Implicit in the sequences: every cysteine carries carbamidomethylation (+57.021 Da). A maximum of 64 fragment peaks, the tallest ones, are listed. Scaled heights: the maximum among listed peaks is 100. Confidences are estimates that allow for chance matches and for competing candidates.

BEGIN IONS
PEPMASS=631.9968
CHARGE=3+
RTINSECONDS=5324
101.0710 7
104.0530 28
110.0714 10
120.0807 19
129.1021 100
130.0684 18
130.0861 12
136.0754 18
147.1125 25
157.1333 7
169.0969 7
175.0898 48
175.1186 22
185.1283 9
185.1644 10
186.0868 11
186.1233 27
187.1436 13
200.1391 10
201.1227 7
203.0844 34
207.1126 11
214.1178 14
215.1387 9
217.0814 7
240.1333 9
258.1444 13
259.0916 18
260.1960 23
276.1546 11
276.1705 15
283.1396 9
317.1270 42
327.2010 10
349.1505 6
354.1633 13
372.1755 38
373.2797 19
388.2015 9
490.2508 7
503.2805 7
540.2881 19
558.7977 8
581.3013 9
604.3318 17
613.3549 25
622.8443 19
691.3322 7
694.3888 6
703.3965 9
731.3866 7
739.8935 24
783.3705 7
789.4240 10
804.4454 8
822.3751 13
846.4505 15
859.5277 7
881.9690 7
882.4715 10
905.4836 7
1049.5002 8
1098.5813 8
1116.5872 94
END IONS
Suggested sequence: MANVSFKPNTTVTNIEK
Confidence in the match: 0.99
Elemental formula: C82H136N22O27S; Monoisotopic mass: 1892.9666 Da; Precursor error: +1.0 ppm; Matched intensity: 63%; Backbone bonds with an ion: 13 of 16; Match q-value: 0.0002; Stretches of unproven order: S5-F6, P8-N9, N14-I15
Peak identities: 104.0530 Imm-M, 120.0807 Imm-F, 129.1021 y1-H2O, 130.0684 y2-NH3²⁺, 130.0861 y1-NH3, 147.1125 y1, 175.0898 a2, 186.0868 internal AN, 186.1233 internal NV-CO, 201.1227 internal TV, 203.0844 b2, 214.1178 internal NV, 258.1444 y2-H2O, 276.1546 y2, 276.1705 internal FK, 317.1270 b3, 503.2805 y4, 558.7977 y10²⁺, 604.3318 y5, 622.8443 y11²⁺, 703.3965 y6, 731.3866 y13-NH3²⁺, 739.8935 y13²⁺, 789.4240 y14²⁺, 804.4454 y7, 846.4505 y15²⁺, 881.9690 y16²⁺, 882.4715 y16²⁺ iso1, 905.4836 y8, 1098.5813 y10-H2O, 1116.5872 y10

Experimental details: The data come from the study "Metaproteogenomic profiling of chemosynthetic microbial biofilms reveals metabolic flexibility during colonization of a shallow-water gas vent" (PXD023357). Conditions of this sample: organism: microbial mat metagenome (Epsilon- and Gammaproteobacteria); material: filamentous microbial biofilm; setting: shallow-water marine gas vent, about 3 m depth; extract: total protein, Laemmli buffer and urea, in-gel trypsin digest; method: label-free nanoLC-MS/MS, C18, Q Exactive HF, data-dependent acquisition. Enzyme used for proteolysis: trypsin.